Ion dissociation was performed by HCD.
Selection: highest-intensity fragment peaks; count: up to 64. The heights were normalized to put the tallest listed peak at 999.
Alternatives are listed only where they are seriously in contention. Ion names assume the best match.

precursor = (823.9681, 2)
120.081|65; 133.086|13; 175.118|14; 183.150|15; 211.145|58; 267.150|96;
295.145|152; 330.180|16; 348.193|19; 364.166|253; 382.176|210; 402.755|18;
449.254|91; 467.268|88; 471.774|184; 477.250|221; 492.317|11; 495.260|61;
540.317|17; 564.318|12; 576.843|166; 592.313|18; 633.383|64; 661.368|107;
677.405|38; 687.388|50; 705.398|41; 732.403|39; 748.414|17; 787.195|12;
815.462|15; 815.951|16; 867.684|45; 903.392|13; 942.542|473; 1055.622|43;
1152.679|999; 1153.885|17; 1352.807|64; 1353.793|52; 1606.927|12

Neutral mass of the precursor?
1645.922 Da, obtained as 2 × (m/z − 1.00728).

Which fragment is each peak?
y10 at 1152.679, y8 at 942.542, b3-H2O at 364.166, b4-H2O at 477.250, b3 at 382.176, y8^2 at 471.774, y10^2 at 576.843, b2 at 295.145, y5 at 661.368, a2 at 267.150, a4 at 467.268, imm. F at 120.081, y11^2 at 633.383, y12 at 1352.807, b4 at 495.260, int LP at 211.145, b6-H2O at 687.388, y9 at 1055.622, b6 at 705.398, y6 at 732.403, a6 at 677.405, int FSL at 348.193, b5 at 592.313, int FSL-H2O at 330.180, int LP-CO at 183.150, p-NH3^2 at 815.462, y1 at 175.118, y4 at 564.318, int PLPLA at 492.317

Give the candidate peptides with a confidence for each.
FFSLPLPLAPEFIR
Confidence in the match: 99%
Next best: none close